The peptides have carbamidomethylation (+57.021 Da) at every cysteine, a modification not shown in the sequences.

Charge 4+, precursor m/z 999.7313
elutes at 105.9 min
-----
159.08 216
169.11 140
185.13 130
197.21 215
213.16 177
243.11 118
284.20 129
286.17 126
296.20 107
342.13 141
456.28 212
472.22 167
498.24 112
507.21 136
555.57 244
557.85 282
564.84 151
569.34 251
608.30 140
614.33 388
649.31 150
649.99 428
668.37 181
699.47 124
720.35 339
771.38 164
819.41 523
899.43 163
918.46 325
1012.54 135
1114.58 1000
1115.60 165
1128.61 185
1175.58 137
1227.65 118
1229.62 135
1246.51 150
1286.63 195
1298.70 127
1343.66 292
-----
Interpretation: VIAVDAVPDDVASTWVNPDEPDETTIAYLQYTSGSTR - good, 90%
Calculated monoisotopic mass: 3994.8960 Da; Precursor error: +0.0 ppm; Backbone bonds with an ion: 12 of 36; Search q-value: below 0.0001; Protein's organism: Mycolicibacterium smegmatis; Measured neutral mass: 3994.896 Da
Ions assigned:
-----
159.08 216 [imm W]
169.11 140 [none]
185.13 130 [a2]
197.21 215 [none]
213.16 177 [b2]
243.11 118 [none]
284.20 129 [b3]
286.17 126 [none]
296.20 107 [none]
342.13 141 [none]
456.28 212 [none]
472.22 167 [none]
498.24 112 [b5]
507.21 136 [y5]
555.57 244 [none]
557.85 282 [none]
564.84 151 [none]
569.34 251 [b6]
608.30 140 [y6]
614.33 388 [none]
649.31 150 [none]
649.99 428 [none]
668.37 181 [b7]
699.47 124 [none]
720.35 339 [none]
771.38 164 [y7]
819.41 523 [none]
899.43 163 [y8]
918.46 325 [none]
1012.54 135 [y9]
1114.58 1000 [none]
1115.60 165 [none]
1128.61 185 [none]
1175.58 137 [y10]
1227.65 118 [none]
1229.62 135 [none]
1246.51 150 [y11]
1286.63 195 [none]
1298.70 127 [none]
1343.66 292 [none]
-----

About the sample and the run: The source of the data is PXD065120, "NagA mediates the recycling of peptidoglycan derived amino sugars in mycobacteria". Source organism: Mycolicibacterium smegmatis. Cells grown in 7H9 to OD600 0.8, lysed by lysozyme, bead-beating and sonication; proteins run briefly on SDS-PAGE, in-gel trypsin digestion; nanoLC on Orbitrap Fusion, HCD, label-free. Protease used: trypsin. Spectrometer: Orbitrap Fusion. MS2 resolution: low (0.5 m/z tolerance).